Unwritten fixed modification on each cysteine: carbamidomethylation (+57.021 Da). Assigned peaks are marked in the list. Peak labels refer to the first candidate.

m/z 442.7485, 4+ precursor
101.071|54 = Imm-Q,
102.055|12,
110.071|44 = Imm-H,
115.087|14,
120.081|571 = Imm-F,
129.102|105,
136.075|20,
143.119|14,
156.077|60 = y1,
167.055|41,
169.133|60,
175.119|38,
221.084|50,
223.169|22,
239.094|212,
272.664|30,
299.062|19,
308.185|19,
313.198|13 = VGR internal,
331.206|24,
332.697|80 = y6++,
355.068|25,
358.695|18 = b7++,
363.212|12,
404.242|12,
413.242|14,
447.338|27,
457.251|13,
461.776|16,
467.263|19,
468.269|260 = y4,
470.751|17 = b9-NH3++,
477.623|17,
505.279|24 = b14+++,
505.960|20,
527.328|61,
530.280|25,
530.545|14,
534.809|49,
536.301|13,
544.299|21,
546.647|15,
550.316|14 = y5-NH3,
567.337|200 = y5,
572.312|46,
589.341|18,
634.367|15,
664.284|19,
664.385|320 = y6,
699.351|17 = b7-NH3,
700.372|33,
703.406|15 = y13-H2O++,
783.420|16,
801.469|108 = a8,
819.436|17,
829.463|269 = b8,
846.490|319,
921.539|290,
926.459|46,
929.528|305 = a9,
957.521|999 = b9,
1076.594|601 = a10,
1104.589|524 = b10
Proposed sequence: TRSSRAGLQFPVGRVH
Confidence in the match: high, 99%
PTMs: none; Molecular formula: C76H126N28O21; Calculated mass: 1766.9652 Da; Error: -0.2 ppm; Intensity explained: 71%; Backbone bonds with an ion: 8 of 15; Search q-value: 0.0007; Neutral mass: 1766.965 Da

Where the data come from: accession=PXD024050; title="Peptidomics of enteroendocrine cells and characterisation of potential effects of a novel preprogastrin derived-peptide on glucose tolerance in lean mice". Species: Mus musculus. No protease step here; the peptides were measured undigested. Acquisition instrument: Q Exactive.